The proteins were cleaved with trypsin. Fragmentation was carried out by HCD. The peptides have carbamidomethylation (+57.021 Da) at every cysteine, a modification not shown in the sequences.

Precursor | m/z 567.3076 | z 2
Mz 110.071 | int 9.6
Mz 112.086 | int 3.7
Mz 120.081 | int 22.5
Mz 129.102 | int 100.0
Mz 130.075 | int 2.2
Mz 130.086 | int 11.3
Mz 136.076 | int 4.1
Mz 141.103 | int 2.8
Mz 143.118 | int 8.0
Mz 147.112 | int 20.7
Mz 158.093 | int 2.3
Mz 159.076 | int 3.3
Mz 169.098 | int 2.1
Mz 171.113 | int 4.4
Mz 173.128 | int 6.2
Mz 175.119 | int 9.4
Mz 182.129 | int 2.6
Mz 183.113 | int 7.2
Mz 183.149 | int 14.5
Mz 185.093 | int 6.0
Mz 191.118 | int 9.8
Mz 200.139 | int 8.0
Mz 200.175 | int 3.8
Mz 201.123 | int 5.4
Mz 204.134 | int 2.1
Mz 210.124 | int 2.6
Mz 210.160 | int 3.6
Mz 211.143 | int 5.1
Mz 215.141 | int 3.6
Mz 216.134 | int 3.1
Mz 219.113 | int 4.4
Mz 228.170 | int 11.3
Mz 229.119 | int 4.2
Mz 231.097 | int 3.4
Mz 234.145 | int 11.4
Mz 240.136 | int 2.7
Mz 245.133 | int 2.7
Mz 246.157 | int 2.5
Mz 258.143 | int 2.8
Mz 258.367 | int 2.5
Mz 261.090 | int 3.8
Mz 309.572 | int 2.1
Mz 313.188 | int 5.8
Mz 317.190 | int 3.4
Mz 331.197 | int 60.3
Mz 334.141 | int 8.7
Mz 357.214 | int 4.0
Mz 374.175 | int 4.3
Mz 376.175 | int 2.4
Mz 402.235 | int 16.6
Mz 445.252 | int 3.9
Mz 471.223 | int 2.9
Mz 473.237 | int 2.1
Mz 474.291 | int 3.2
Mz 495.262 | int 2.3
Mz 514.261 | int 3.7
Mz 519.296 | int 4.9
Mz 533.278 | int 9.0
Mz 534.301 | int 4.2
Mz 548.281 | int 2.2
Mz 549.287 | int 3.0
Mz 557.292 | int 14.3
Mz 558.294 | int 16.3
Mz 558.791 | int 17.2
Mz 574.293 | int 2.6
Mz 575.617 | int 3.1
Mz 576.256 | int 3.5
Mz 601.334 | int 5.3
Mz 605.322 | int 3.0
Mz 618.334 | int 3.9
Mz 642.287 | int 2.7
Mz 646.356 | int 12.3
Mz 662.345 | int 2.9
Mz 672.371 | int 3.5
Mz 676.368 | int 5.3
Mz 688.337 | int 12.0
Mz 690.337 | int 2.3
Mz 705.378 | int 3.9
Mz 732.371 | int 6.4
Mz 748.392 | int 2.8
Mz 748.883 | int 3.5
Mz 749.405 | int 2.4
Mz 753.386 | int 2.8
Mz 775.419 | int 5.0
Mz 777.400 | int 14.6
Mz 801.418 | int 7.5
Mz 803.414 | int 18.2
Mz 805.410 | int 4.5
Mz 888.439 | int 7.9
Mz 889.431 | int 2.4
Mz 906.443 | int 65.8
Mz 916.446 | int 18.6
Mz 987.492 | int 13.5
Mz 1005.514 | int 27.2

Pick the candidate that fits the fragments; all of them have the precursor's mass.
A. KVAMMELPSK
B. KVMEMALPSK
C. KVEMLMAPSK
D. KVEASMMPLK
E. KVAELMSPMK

Best fit: C
Matching b and y ions: 9 for A, 10 for B, 15 for C, 8 for D and 6 for E.

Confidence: confident, 99%
Fragment assignments: 129.102 (y1-H2O), 130.086 (y1-NH3), 141.103 (internal-AP-CO), 147.112 (y1), 169.098 (internal-AP), 185.093 (internal-PS), 200.175 (a2), 201.123 (internal-VE-CO), 210.160 (b2-H2O), 211.143 (b2-NH3), 216.134 (y2-H2O), 228.170 (b2), 229.119 (internal-VE), 234.145 (y2), 245.133 (internal-ML), 261.090 (internal-EM), 313.188 (y3-H2O), 331.197 (y3), 357.214 (b3), 374.175 (internal-EML), 376.175 (internal-MLM), 402.235 (y4), 471.223 (b4-NH3), 533.278 (y5), 558.294 (precursor-H2O++), 558.791 (precursor-NH3++), 601.334 (b5), 646.356 (y6), 732.371 (b6), 775.419 (a7), 777.400 (y7), 803.414 (b7), 888.439 (y8-H2O), 889.431 (y8-NH3), 906.443 (y8), 987.492 (b9), 1005.514 (y9)